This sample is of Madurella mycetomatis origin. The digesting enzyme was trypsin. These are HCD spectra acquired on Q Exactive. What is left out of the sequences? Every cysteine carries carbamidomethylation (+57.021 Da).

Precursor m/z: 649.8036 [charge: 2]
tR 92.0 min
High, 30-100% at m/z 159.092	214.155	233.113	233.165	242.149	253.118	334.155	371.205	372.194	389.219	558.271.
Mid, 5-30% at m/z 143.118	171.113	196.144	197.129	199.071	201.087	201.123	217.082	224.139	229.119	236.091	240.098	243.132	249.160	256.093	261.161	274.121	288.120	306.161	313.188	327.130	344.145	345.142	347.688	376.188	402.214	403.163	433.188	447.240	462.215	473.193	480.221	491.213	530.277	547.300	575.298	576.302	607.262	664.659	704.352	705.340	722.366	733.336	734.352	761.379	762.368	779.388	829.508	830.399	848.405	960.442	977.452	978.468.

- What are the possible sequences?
  QLFWFGSEAVD
Assignment confidence: very high, 99%

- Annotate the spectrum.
  y2 = 233.113, b2 = 242.149, b3 = 389.219, b4 = 575.298, b5 = 722.366, b6 = 779.388, b2-H2O = 224.139, b3-H2O = 371.205, b3-NH3 = 372.194, b4-NH3 = 558.271, b5-H2O = 704.352, b5-NH3 = 705.340, b6-H2O = 761.379, b6-NH3 = 762.368, b7-H2O = 848.405, b8-H2O = 977.452, a2 = 214.155, a4 = 547.300, int(AV-CO) = 143.118, int(AV) = 171.113, int(SE-H2O) = 199.071, int(EA) = 201.087, int(SE) = 217.082, int(LF-CO) = 233.165, int(LF) = 261.161, int(SEA) = 288.120, int(FW-CO) = 306.161, int(FW) = 334.155, int(GSEA) = 345.142, int(LFW) = 447.240, immonium W = 159.092

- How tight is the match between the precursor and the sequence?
  Error in ppm: -4.0 (calculated m/z 649.8062).

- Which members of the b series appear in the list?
  b2, b3, b4, b5 and b6.

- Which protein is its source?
  PH domain-containing protein (MMYC01_201782, A0A175VVQ1), residues 109 to 119.

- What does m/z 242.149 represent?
  At m/z 242.149: b2, corresponding to the first 2 residues (QL), charge 1+.